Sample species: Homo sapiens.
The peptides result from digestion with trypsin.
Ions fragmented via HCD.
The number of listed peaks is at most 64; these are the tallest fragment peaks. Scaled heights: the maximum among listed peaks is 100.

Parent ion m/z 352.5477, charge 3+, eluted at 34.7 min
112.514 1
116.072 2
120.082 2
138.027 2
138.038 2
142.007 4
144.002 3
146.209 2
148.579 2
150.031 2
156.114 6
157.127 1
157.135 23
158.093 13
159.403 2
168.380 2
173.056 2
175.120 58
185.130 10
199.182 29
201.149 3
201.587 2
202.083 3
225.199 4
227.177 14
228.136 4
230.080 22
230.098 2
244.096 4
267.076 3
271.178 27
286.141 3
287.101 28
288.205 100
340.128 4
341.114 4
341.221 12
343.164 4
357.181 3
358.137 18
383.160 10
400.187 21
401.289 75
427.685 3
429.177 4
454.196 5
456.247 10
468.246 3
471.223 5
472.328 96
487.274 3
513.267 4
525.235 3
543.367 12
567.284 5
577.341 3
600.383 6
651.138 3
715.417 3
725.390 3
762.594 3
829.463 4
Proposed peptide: IINDGAAILR
Match confidence: very strong
Also possible: none in contention
Elemental formula: C46H82N14O14 | Intensity explained: 85% | Cleavages seen: 8 of 9 | Organism: Homo sapiens
Explained peaks: 157.135 internal AI-28, 158.093 y1-17, 173.056 internal DG, 175.120 y1, 185.130 internal AI, 199.182 a2, 201.149 y3^2+, 202.083 internal ND-28, 227.177 b2, 228.136 internal IN, 230.080 internal ND, 244.096 internal DGA, 271.178 y2-17, 287.101 internal NDG, 288.205 y2, 341.221 b3, 343.164 internal IND, 358.137 internal NDGA, 400.187 internal INDG, 401.289 y3, 456.247 b4, 472.328 y4, 513.267 b5, 543.367 y5, 567.284 b6-17, 600.383 y6, 715.417 y7, 829.463 y8